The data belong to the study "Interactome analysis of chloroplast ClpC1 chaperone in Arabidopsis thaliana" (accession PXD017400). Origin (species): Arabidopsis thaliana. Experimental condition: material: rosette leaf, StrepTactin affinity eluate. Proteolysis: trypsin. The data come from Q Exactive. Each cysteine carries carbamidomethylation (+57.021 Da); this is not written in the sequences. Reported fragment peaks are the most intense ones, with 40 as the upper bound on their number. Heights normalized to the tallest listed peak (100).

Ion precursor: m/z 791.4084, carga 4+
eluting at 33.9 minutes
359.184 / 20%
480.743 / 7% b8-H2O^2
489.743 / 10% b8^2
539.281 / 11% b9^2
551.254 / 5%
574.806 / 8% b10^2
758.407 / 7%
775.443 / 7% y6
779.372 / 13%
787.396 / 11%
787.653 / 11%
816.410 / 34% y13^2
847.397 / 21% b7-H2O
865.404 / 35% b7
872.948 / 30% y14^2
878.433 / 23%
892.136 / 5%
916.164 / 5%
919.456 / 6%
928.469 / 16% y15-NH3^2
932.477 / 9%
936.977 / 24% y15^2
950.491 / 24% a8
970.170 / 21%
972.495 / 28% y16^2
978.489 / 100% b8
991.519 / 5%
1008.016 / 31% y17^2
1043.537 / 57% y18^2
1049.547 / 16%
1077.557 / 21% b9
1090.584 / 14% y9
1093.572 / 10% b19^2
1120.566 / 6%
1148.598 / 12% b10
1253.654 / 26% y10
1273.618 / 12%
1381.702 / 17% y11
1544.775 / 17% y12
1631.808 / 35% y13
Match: LRYTDESLVAAAQLSYQYISDRFLPDK
Assignment confidence: very strong, 99%
Formula: C143H220N36O45; Theoretical neutral mass: 3161.6033 Da; Intensity explained: 77%; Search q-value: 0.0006; Protein match: Chaperone protein ClpC1, chloroplastic (CLPC1, Q9FI56); Position in protein: 458-484; Organism: Arabidopsis thaliana; Observed mass: 3161.604 Da; Residues whose order the peaks leave open: L1-S7, S20-D21, R22-K27